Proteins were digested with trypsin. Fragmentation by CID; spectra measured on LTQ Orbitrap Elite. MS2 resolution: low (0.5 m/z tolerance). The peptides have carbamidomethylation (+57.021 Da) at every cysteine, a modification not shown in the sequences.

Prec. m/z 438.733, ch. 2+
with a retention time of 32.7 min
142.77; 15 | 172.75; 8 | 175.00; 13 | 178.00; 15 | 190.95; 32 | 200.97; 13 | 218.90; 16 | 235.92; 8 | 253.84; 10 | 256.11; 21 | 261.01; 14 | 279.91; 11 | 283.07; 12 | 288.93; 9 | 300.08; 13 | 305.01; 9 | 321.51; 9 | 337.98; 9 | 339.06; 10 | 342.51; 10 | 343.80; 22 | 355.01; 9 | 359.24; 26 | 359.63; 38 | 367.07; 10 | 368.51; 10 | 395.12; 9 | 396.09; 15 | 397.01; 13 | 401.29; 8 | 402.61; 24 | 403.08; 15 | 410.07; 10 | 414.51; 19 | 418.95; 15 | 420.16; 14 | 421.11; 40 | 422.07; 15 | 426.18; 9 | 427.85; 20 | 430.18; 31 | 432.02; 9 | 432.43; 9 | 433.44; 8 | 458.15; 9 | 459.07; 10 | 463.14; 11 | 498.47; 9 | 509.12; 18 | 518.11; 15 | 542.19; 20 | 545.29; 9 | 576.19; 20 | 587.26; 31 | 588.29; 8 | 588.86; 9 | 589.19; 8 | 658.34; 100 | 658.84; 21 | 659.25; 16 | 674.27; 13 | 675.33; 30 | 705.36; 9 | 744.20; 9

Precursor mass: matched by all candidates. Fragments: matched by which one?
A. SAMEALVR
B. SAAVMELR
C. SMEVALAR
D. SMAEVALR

Option D, SMAEVALR.

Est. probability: 99%
Assignments:
ion	m/z
y1+	175.00
a2+	190.95
b2-H2O+	200.97
b2+	218.90
y3+	359.24
b4-H2O+	401.29
y4+	458.15
b5+	518.11
y5+	587.26
y5+ isotope	588.29
b6+	589.19
y6+	658.34